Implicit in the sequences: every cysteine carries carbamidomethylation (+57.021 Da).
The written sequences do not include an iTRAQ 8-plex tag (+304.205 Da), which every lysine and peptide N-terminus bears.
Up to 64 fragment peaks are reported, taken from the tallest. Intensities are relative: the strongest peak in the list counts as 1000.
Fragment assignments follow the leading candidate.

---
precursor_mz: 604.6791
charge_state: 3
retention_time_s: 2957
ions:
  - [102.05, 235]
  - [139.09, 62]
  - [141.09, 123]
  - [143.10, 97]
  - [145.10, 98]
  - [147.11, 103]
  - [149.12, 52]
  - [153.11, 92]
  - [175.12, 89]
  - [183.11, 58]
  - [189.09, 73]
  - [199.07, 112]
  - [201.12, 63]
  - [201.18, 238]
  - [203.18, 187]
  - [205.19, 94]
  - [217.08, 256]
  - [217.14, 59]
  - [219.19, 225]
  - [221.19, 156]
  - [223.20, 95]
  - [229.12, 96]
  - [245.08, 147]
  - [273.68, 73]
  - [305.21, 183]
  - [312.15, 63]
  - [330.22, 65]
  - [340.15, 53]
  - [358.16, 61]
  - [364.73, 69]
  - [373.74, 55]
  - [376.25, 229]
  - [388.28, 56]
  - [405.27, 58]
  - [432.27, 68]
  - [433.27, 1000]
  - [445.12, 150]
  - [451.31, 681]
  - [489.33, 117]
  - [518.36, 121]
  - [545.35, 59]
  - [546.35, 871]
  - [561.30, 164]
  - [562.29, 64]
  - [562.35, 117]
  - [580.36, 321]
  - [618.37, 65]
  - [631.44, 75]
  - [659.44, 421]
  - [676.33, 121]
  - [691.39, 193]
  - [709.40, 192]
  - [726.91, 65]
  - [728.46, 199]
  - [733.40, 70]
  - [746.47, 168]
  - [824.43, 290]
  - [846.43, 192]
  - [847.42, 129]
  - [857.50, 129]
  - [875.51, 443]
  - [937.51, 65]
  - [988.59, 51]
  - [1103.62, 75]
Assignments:
mz,ion
433.27,b1
546.35,b2
451.31,y1
875.51,b5
659.44,b3
580.36,y2
824.43,y4
217.08,int SE
102.05,imm(E)
728.46,b4-H2O
691.39,y3-H2O
709.40,y3
305.21,whole tag
746.47,b4
245.08,int DE
857.50,b5-H2O
518.36,a2
562.35,y2-H2O
199.07,int SE-H2O
229.12,int LD
1103.62,b7
631.44,a3
189.09,int SE-CO
937.51,y5
201.12,int LS
358.16,int ELD
405.27,a1
183.11,int LS-H2O
340.15,int ELD-H2O
988.59,b6
First choice: QLLSELDEEK
Confidence: 0.99
Calculated monoisotopic mass: 1811.0138 Da
Matched intensity: 65%
Backbone bonds with an ion: 9 of 9
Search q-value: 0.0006
Protein match: SH3 domain-containing kinase-binding protein 1 (Sh3kbp1, Q925Q9)
Observed mass: 1811.015 Da

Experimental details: Source organism: Rattus rattus. Conditions of this sample: material: INS-1E insulinoma cells; strain: INS-1E. Digestion enzyme: trypsin. Fragmentation: HCD; instrument: LTQ Orbitrap Velos.